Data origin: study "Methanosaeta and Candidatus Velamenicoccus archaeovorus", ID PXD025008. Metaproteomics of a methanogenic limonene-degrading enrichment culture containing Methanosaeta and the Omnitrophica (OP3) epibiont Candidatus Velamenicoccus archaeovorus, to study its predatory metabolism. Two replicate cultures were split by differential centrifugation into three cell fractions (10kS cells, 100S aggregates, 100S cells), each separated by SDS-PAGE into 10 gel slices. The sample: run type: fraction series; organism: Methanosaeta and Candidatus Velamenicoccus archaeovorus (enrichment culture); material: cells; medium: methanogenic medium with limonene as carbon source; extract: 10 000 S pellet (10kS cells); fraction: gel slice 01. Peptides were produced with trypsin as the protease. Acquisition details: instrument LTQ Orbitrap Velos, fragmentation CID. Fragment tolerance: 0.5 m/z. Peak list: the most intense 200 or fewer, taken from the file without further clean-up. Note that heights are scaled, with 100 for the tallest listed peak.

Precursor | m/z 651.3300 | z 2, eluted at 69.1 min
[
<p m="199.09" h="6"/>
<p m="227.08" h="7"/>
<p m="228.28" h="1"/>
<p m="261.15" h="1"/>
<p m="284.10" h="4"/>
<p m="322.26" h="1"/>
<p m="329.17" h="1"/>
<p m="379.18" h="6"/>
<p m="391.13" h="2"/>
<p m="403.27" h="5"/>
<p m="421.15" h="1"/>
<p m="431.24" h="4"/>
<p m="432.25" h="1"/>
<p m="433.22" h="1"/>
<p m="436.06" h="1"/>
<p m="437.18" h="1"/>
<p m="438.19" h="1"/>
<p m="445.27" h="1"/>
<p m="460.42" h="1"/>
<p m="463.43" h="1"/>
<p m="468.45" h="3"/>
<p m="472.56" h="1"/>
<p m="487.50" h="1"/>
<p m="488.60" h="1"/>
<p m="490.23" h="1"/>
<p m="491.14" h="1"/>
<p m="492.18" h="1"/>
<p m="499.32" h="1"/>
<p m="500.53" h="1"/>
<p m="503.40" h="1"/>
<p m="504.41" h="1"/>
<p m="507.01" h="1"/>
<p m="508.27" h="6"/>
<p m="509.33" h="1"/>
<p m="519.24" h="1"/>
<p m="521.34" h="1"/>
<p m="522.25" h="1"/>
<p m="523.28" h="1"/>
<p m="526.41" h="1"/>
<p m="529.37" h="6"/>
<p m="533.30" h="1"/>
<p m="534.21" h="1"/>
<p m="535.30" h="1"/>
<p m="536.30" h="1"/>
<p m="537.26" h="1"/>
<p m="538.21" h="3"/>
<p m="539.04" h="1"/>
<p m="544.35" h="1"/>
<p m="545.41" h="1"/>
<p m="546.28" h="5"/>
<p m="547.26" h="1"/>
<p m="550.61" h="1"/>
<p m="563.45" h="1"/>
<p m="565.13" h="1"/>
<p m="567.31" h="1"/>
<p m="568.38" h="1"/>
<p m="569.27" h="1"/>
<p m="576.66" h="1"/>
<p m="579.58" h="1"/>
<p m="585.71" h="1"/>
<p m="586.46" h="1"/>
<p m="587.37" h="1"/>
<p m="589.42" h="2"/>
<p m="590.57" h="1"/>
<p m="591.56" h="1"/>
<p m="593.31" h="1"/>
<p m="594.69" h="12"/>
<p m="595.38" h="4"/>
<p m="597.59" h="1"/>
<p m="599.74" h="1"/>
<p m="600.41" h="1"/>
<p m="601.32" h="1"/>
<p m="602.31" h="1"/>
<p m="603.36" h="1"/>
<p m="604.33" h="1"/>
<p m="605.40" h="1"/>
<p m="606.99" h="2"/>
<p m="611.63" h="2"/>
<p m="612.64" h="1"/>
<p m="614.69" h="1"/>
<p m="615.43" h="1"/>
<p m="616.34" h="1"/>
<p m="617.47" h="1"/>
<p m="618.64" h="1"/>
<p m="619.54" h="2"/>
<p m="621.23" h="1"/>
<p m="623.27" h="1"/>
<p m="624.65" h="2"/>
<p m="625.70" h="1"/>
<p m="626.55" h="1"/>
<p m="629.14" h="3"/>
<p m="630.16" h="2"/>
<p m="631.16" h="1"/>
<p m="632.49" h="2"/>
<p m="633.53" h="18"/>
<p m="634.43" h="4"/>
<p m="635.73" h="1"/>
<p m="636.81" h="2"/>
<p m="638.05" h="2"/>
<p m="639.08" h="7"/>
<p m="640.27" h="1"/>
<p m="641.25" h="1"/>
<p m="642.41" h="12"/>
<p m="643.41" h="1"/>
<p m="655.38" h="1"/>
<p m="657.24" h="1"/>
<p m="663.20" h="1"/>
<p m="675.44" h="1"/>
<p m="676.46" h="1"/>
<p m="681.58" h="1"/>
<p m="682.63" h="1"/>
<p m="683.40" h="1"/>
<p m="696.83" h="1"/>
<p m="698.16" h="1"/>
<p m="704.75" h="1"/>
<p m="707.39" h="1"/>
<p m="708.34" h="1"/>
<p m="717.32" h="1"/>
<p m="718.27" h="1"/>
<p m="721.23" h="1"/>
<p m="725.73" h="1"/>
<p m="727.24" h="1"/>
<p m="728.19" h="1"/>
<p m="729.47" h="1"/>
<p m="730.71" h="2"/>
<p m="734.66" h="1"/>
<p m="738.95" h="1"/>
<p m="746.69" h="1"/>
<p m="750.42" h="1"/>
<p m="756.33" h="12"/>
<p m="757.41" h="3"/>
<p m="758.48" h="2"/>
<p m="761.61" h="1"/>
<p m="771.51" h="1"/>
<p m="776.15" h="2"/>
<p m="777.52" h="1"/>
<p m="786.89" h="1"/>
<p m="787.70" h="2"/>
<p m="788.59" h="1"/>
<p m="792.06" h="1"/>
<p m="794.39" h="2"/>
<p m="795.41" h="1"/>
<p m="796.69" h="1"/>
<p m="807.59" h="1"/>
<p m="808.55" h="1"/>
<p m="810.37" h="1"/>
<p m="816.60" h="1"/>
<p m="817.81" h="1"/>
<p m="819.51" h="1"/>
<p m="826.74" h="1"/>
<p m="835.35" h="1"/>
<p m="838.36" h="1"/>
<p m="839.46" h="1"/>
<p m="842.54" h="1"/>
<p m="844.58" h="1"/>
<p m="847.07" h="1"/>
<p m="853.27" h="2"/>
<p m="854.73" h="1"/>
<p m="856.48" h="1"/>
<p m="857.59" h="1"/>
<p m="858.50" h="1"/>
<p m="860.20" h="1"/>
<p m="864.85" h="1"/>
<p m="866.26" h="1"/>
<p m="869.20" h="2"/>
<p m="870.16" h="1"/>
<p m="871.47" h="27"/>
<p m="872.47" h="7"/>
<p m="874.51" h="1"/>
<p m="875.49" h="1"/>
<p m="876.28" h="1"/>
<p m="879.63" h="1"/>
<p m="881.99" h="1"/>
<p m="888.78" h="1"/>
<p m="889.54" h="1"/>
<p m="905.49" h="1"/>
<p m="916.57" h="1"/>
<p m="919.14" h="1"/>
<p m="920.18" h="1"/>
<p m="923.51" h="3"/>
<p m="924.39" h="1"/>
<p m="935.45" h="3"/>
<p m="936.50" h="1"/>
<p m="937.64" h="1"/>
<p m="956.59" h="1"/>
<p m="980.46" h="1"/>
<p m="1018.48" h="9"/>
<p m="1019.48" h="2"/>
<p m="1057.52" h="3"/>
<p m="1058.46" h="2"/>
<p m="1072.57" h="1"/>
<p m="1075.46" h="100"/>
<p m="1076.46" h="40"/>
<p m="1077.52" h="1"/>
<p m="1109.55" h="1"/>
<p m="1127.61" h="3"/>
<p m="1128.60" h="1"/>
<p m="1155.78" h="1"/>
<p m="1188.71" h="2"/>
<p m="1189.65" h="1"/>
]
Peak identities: y3 379.18 | y4 508.27 | y6 756.33 | y7 871.47 | y8 1018.48 | y9 1075.46 | y9²⁺ 538.21 | y10²⁺ 594.69 | b2 227.08 | b3 284.10 | b4 431.24 | b5 546.28 | b7 794.39 | b8 923.51 | b10 1127.61 | y7-H2O 853.27 | y9-H2O 1057.52 | a2 199.09 | a4 403.27 | prec-H2O²⁺ 642.41 | b4 M+1 432.25 | y4 M+1 509.33 | b5 M+1 547.26 | y6 M+1 757.41 | b7 M+1 795.41 | y7 M+1 872.47 | b8 M+1 924.39 | y8 M+1 1019.48 | y9 M+1 1076.46 | b10 M+1 1128.60
Matches: {"IIGFDTFEGFR": 0.99}
Modifications: none
Mass error: +0.2 ppm
Observed mass: 1300.645 Da
Order not fixed by the main ion series: T6-F7, G9-F10